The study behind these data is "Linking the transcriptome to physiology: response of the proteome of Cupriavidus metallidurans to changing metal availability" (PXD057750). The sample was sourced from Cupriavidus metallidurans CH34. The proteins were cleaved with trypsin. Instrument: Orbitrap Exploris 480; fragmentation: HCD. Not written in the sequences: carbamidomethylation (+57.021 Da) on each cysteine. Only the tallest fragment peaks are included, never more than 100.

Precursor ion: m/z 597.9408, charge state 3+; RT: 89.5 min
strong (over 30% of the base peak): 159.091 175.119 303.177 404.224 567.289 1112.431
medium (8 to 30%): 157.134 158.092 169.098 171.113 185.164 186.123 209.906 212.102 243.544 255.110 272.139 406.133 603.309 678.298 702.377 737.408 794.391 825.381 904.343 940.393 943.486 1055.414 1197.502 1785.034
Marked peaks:
- y1 +R, 175.119
- y3 +GA, 303.177
- y4 +T, 404.224
- y5 +Y, 567.289
- b2 +DR, 272.139
- b5 +WYG, 678.298
- b6 +F, 825.381
- b7 +D, 940.393
- b8 +D, 1055.414
- b9 +G, 1112.431
- y1-NH3, 158.092
- b2-NH3, 255.110
- internal GL, 171.113
- imm. W, 159.091
Sequence: DRWYGFDDGLYTGAR
Confidence: confident
Not ruled out: nothing close
Chemical formula: C81H110N22O25; Error: -0.4 ppm; Protein match: Phosphomannomutase (cpsG, Q1LJT7); Position in protein: 332-346; Species: Cupriavidus metallidurans; Observed mass: 1790.801 Da; Residues the ladder does not order: D1-R2, W3-G5, G13-A14